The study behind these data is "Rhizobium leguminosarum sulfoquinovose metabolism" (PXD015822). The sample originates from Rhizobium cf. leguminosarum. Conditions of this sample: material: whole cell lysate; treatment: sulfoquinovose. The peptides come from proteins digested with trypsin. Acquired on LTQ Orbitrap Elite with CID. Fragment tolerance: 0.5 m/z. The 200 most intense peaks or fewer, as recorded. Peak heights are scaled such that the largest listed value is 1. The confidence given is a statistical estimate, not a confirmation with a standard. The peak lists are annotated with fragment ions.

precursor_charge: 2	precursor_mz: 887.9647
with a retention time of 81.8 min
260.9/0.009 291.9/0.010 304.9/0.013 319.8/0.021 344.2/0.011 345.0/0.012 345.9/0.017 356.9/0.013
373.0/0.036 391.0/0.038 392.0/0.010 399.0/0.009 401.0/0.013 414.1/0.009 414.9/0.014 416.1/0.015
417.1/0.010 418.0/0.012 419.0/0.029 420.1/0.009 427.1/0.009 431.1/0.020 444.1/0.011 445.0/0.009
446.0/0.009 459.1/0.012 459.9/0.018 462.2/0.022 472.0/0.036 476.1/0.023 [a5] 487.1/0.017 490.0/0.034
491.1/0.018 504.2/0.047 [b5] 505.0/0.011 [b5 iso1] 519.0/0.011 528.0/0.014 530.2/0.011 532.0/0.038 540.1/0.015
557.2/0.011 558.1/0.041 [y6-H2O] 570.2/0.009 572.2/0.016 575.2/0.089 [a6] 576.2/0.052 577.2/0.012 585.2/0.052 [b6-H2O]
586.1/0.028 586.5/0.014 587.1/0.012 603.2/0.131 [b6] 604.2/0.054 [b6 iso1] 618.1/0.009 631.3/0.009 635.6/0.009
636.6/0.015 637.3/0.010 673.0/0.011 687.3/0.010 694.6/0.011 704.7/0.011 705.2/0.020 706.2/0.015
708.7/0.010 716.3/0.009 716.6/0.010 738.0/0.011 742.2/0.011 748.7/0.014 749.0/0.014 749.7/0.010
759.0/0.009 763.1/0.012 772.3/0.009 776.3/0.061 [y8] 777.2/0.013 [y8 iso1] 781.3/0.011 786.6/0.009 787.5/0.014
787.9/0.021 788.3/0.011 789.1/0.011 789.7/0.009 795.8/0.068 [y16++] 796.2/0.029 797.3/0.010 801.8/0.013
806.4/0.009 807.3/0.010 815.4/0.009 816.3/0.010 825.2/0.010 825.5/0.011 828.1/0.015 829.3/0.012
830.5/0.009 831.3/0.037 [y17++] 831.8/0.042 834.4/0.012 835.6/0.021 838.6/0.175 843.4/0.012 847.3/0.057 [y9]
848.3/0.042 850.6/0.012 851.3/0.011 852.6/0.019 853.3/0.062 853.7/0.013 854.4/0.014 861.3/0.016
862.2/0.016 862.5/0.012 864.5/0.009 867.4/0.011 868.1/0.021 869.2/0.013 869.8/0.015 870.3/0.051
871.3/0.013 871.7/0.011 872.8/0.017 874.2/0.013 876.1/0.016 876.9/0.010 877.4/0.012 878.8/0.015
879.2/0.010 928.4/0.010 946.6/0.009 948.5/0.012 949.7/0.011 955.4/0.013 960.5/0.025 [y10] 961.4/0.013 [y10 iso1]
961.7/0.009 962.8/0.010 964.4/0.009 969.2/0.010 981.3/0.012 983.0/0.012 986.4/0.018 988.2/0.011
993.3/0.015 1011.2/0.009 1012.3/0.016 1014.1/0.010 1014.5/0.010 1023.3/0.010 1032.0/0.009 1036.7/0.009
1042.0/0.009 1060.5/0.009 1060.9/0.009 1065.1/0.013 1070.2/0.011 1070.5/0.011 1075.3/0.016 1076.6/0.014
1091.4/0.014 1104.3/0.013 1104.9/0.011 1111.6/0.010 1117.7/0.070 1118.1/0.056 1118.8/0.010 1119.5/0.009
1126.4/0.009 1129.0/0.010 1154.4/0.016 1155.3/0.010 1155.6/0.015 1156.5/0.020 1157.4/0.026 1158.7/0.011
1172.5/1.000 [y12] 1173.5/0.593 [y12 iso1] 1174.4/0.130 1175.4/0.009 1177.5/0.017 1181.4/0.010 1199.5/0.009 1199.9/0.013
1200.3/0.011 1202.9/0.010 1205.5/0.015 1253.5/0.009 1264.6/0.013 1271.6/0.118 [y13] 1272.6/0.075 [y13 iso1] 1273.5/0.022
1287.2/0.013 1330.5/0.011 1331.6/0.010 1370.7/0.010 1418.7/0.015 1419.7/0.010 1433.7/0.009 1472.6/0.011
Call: IAN[Deamidated]GFVPDLAAEGTITGK (0.95)
Mods: deamidation on N3
Theoretical neutral mass: 1773.9149 Da
Precursor error: -0.0 ppm
Share of listed intensity explained: 46%
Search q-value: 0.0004
Observed mass: 1773.915 Da